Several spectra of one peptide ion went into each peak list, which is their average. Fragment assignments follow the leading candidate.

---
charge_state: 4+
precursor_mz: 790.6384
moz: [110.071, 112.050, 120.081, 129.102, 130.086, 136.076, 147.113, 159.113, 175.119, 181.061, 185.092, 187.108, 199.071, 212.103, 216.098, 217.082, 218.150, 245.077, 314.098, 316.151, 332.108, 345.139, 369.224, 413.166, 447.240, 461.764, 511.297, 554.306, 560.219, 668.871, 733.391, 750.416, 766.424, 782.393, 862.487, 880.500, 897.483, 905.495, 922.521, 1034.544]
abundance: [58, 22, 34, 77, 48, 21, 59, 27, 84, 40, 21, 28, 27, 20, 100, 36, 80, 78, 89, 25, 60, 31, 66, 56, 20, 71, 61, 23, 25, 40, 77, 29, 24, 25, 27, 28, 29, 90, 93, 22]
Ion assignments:
* 110.071 = immonium H
* 120.081 = immonium F
* 187.108 = y2-H2O
* 199.071 = b2-NH3
* 216.098 = b2
* 345.139 = b3
Likeliest peptide: SQETTHFGFQTVAKEQKADMVAHVFHSV
Assignment confidence: weak, 60%

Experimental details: Taxonomy: Escherichia coli. The peptide ions were fragmented by HCD.